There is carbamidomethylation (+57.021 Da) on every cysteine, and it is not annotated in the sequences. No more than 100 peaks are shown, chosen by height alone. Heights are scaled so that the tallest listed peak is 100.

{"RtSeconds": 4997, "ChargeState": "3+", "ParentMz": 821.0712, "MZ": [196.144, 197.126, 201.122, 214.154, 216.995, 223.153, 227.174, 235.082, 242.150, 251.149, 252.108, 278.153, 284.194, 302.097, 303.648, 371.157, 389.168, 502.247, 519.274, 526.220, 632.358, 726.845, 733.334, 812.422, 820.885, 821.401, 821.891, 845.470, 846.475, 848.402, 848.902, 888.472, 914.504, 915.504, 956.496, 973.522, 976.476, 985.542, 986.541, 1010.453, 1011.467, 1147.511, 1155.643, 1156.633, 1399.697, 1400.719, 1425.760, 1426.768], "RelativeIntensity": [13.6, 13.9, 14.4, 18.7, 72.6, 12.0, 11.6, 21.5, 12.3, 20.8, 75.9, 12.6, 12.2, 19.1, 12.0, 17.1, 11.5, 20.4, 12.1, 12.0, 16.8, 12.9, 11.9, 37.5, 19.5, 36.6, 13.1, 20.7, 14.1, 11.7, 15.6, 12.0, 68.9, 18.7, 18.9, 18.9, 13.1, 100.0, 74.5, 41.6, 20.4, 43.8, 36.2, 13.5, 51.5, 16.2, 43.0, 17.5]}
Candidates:
  NHHLIVLAEGVMHGEEFAAQMK (0.90)
Modifications: none | Chemical formula: C108H169N31O31S2 | Theoretical neutral mass: 2460.2042 Da | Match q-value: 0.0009 | Source protein: ATP-dependent 6-phosphofructokinase (pfkA, Q8DTX6) | Position in protein: 215-236
Peak assignments: b2-NH3 at 235.08, b2 at 252.11, y2 at 278.15, internal VLA at 284.19, b3-H2O at 371.16, b3 at 389.17, b4 at 502.25, y9 at 1010.45, y10 at 1147.51

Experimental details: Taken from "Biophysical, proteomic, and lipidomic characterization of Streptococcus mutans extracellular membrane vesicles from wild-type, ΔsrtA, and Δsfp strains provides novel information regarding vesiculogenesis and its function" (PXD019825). The sample was sourced from Streptococcus mutans serotype C. Experimental condition: material: cytoplasmic membrane; medium: Terleckyj defined medium; genotype: sfp deletion. The peptides come from proteins digested with trypsin. These spectra were measured on Q Exactive HF.